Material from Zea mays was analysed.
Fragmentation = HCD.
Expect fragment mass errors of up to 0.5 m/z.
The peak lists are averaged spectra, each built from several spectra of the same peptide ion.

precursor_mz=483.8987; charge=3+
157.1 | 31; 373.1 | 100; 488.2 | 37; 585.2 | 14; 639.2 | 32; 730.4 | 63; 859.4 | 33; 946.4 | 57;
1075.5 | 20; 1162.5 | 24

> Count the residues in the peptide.
13 residues in total.

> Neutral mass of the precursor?
1448.674 Da; that is (m/z − 1.00728) times 3.

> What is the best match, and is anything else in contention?
- SSLSESEKNDTPR, 99%

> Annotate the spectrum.
157.1: y1-H2O+, 373.1: y3+, 488.2: y4+, 585.2: y5-NH3+, 730.4: y6+, 859.4: y7+, 946.4: y8+, 1075.5: y9+, 1162.5: y10+

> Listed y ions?
y3, y4, y6, y7, y8, y9 and y10.

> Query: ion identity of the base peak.
m/z 373.1 = y3+; the last 3 residues (TPR), charge 1+.